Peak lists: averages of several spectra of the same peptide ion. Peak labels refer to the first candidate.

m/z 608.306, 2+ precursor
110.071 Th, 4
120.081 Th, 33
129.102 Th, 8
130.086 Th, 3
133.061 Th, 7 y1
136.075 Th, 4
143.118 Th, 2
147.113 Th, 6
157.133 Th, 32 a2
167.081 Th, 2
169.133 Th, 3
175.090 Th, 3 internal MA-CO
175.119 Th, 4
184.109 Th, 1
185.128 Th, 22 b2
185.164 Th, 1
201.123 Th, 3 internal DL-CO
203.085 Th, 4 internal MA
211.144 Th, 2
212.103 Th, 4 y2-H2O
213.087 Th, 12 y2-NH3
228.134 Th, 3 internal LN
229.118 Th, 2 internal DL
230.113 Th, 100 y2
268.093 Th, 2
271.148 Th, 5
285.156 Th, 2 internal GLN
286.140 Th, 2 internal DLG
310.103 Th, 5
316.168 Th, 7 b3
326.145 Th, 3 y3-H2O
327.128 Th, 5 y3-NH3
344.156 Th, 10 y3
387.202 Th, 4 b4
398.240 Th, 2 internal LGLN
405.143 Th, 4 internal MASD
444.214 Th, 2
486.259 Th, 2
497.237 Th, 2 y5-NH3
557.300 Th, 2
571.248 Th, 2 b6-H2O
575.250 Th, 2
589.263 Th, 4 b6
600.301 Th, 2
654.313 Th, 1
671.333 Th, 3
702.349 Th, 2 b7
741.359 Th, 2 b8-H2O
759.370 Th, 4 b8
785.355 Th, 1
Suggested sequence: AIMASDLGLNPN (confidence 99%)
PTMs: none
Molecular formula: C51H86N14O18S
Intensity explained: 71%
Bonds covered: 9 of 11

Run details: The sample material stems from Escherichia coli. Method used for fragmentation: HCD.